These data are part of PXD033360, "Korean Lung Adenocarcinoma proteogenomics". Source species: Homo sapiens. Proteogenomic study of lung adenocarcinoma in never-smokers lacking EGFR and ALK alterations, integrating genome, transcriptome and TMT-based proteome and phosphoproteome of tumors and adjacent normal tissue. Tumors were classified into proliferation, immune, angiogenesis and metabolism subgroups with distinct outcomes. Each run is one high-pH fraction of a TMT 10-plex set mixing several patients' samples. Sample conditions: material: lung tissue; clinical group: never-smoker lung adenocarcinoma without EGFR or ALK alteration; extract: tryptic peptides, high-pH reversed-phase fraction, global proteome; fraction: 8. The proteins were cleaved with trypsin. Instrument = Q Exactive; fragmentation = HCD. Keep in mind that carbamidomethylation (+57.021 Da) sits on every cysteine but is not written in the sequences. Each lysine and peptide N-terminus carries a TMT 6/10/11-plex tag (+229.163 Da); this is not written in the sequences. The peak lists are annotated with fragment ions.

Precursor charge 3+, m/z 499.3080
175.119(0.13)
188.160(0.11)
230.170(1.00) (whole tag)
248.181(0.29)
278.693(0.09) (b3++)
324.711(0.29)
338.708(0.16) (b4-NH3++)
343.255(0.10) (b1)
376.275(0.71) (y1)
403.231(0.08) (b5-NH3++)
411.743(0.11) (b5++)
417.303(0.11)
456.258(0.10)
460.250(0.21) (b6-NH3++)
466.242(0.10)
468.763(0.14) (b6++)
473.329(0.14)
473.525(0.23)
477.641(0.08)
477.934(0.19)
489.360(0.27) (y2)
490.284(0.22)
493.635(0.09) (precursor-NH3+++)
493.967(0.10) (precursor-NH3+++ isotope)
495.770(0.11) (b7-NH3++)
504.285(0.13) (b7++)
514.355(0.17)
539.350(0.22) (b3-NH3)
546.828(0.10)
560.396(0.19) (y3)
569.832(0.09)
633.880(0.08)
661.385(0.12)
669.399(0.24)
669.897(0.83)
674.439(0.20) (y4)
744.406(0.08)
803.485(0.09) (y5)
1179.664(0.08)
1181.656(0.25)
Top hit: LGRHENAIK
P(correct): 0.99
Mods: only the fixed ones; Formula: C60[13C]8H116N18[15N]2O17; Precursor error: -1.0 ppm; Matched intensity: 50%; Bonds covered: 7 of 8; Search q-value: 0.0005; From protein: Calpain-1 catalytic subunit (CAPN1, P07384); Residues: 28-36; Observed mass: 1494.902 Da; Cleavage: one end was not made by the enzyme